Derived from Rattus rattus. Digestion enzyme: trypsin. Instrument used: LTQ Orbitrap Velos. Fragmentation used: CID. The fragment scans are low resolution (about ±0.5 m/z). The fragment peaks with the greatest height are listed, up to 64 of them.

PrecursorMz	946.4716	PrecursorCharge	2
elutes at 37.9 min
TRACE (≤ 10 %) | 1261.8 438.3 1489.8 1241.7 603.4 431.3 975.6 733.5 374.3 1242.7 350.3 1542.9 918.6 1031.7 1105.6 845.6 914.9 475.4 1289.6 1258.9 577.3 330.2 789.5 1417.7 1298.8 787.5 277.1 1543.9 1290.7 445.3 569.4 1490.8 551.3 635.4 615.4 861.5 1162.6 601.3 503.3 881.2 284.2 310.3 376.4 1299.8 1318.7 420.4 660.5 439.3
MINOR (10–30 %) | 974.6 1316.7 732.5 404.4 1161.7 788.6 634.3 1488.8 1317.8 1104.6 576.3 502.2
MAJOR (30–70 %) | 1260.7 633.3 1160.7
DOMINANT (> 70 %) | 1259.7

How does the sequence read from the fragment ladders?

The precursor appears at m/z 946.4716 with charge 2+; its neutral mass is 1890.929 Da.

Starting from water plus a proton (19.018), the y series reads from the C-terminus:
y ion 350.3: +331.3 = residues not identified by this step
y ion 576.3: +226.0 = perhaps E + P, or L/I + L/I (order unknown)
y ion 633.3: +57.0 = G
y ion 732.5: +99.2 = V
y ion 861.5: +129.0 = E
y ion 918.6: +57.1 = G
y ion 1104.6: +186.0 = perhaps W, or A + D, or E + G, or S + V (order unknown)
y ion 1289.6: +185.0 = perhaps A + N, or G + Q (order unknown)
y ion 1417.7: +128.1 = Q
y ion 1488.8: +71.1 = A
Subtract the last y ion from the whole peptide (MH+): 403.1 = V with the terminal +304.21

b ions, from the N-terminus, starting at a proton (1.007):
b1 404.4: +403.4 = V with the terminal +304.21
b2 475.4: +71.0 = A
b3 603.4: +128.0 = Q
b4 660.5: +57.1 = G
b5 788.6: +128.1 = Q
b6 845.6: +57.0 = G
b7 974.6: +129.0 = E
b8 1031.7: +57.1 = G
b9 1160.7: +129.0 = E
b10 1259.7: +99.0 = V
b11 1316.7: +57.0 = G
b13 1542.9: +226.2 = perhaps E + P, or L/I + L/I (order unknown)
Whole peptide (MH+, less water) minus the last b ion: 331.0 = residues not identified by this step

Reading, N- to C-terminus: [+304.2054]-VAQGQGEGEVG(226.2 Da)(331.3 Da) (unresolved stretches are given as masses).

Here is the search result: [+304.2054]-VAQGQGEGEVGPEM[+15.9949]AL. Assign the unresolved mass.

226.2 = PE (calculated 226.095)
331.3 = M[+15.9949]AL (calculated 331.157)
Peptide mass: 1890.930 Da (calculated).

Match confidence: secure
Peak identities: 1259.7 [b10]; 1260.7 [b10 M+1]; 633.3 [y6]; 1160.7 [b9]; 974.6 [b7]; 1316.7 [b11]; 732.5 [y7]; 404.4 [b1]; 1161.7 [b9 M+1]; 788.6 [b5]; 634.3 [y6 M+1]; 1488.8 [y15]; 1317.8 [b11 M+1]; 1104.6 [y11]; 576.3 [y5]; 1489.8 [y15 M+1]; 1241.7 [b10-H2O]; 603.4 [b3]; 975.6 [b7 M+1]; 733.5 [y7 M+1]; 350.3 [y3]; 1542.9 [b13]; 918.6 [y9]; 1031.7 [b8]; 1105.6 [y11 M+1]; 845.6 [b6]; 475.4 [b2]; 1289.6 [y13]; 577.3 [y5 M+1]; 789.5 [b5 M+1]; 1417.7 [y14]; 1298.8 [b11-H2O]; 1543.9 [b13 M+1]; 1290.7 [y13 M+1]; 615.4 [y6-H2O]; 861.5 [y8]; 376.4 [a1]; 660.5 [b4]